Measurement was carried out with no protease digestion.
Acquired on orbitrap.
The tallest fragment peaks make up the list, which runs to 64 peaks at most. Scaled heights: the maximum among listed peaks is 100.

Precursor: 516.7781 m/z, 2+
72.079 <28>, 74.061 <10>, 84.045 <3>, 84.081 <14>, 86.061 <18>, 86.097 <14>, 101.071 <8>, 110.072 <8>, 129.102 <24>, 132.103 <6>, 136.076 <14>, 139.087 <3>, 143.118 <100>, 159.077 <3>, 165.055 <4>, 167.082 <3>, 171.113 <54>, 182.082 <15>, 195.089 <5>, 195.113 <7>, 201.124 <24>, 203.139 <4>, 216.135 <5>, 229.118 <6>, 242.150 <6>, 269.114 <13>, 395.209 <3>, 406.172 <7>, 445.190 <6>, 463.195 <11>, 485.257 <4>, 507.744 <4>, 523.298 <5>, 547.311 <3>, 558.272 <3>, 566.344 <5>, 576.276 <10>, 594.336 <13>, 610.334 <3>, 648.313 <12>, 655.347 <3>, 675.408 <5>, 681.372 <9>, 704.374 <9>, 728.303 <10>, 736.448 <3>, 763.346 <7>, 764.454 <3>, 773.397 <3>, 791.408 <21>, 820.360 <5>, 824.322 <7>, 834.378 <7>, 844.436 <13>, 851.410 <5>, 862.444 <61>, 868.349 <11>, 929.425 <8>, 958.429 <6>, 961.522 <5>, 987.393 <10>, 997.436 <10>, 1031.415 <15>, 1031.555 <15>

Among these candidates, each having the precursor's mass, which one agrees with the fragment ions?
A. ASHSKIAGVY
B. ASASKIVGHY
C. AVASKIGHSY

Best fit: C
b and y ions with a match: 3 for A, 3 for B and 10 for C.

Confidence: 0.99
Peaks accounted for: y1 182.08, y2 269.11, y3 406.17, y4 463.20, y5 576.28, y6 704.37, y7 791.41, y8 862.44, b2 171.11, b3 242.15, y5-H2O 558.27, y7-H2O 773.40, y8-H2O 844.44, a2 143.12, internal-AS 159.08, internal-GH 195.09, internal-SK 216.14, Imm-V 72.08, Imm-K-NH3 84.08, Imm-L/I 86.10, Imm-H 110.07, Imm-Y 136.08